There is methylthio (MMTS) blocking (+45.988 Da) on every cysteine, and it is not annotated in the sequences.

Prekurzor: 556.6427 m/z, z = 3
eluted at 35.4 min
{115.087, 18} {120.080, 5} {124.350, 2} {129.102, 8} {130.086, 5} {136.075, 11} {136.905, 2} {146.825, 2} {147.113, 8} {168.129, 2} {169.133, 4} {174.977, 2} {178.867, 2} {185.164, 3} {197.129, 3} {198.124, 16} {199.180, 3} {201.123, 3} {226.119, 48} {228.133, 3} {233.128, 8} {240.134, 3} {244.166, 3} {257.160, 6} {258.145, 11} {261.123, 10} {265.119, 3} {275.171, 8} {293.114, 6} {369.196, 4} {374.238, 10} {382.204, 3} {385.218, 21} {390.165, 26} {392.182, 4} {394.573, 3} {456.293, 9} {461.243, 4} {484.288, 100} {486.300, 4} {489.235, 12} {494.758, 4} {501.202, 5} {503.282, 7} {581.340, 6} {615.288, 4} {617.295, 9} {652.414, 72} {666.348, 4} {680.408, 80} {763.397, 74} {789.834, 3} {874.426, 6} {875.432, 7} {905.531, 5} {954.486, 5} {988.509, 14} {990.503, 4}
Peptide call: RVEVPVPQPYEVQK (0.99)
Molecular formula: C76H122N20O22
Calculated monoisotopic mass: 1666.9043 Da
Backbone bonds with an ion: 10 of 13
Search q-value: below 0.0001
Protein match: Titin-like (LOC103505019, A0A1S4E664)
Protein positions: 425-438
Observed mass: 1666.906 Da
Residues whose order the peaks leave open: R1-E3, P7-Q8
Peak annotations:
{115.087, 18}[unknown] {120.080, 5}[b2-NH3++] {124.350, 2}[unknown] {129.102, 8}[y1-H2O+] {130.086, 5}[y1-NH3+] {136.075, 11}[Imm-Y] {136.905, 2}[unknown] {146.825, 2}[unknown] {147.113, 8}[y1+] {168.129, 2}[unknown] {169.133, 4}[internal VP-CO] {174.977, 2}[unknown] {178.867, 2}[unknown] {185.164, 3}[unknown] {197.129, 3}[internal VP] {198.124, 16}[internal PQ-CO] {199.180, 3}[unknown] {201.123, 3}[unknown] {226.119, 48}[internal PQ] {228.133, 3}[internal VQ] {233.128, 8}[internal PY-CO] {240.134, 3}[unknown] {244.166, 3}[unknown] {257.160, 6}[y2-H2O+] {258.145, 11}[y2-NH3+] {261.123, 10}[internal PY] {265.119, 3}[internal YE-CO] {275.171, 8}[y2+] {293.114, 6}[internal YE] {369.196, 4}[unknown] {374.238, 10}[y3+] {382.204, 3}[y6++] {385.218, 21}[b3+] {390.165, 26}[internal PYE] {392.182, 4}[internal YEV] {394.573, 3}[unknown] {456.293, 9}[a4+] {461.243, 4}[unknown] {484.288, 100}[b4+] {486.300, 4}[unknown] {489.235, 12}[internal PYEV] {494.758, 4}[y8++] {501.202, 5}[unknown] {503.282, 7}[y4+] {581.340, 6}[b5+] {615.288, 4}[unknown] {617.295, 9}[internal PYEVQ] {652.414, 72}[a6+] {666.348, 4}[y5+] {680.408, 80}[b6+] {763.397, 74}[y6+] {789.834, 3}[unknown] {874.426, 6}[y7-NH3+] {875.432, 7}[unknown] {905.531, 5}[unknown] {954.486, 5}[unknown] {988.509, 14}[y8+] {990.503, 4}[unknown]

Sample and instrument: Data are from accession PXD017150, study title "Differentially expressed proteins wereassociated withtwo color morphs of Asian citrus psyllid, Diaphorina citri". Sample from Diaphorina citri. Whole psyllids cryoground, TCA/acetone precipitation, urea/TEAB resuspension, DTT reduction, MMTS alkylation, trypsin digestion, MCX SPE cleanup; LC-MS/MS on a Q Exactive. Proteins were cut into peptides with trypsin. Acquired on Q Exactive.